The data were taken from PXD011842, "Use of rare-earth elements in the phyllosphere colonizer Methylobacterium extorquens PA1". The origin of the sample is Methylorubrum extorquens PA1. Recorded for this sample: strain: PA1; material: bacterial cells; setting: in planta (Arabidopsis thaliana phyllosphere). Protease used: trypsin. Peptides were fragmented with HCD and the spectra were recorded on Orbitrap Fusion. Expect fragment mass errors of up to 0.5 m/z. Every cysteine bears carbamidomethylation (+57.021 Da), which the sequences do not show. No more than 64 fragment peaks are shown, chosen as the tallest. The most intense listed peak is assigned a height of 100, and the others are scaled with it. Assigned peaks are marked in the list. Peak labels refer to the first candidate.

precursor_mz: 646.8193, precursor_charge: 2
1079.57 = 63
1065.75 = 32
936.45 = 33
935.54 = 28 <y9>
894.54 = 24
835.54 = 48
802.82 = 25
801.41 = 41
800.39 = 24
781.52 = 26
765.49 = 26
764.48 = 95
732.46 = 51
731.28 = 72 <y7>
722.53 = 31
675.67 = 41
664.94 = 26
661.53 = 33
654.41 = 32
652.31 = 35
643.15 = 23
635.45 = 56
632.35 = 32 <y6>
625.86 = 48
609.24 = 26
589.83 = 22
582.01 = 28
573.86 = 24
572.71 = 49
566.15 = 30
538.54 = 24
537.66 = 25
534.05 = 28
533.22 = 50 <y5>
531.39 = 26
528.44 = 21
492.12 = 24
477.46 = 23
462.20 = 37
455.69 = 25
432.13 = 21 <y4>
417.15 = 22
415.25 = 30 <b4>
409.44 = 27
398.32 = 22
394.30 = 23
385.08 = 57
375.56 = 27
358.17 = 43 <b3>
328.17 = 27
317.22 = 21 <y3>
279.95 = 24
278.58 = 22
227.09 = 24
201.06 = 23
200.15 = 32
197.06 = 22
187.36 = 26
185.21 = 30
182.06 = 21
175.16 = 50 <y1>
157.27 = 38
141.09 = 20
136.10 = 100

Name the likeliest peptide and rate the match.
MPEGFVVTDAAR - 99%

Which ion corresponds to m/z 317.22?
The peak at m/z 317.22 is assigned to y3, which represents the last 3 residues (AAR), charge 1+.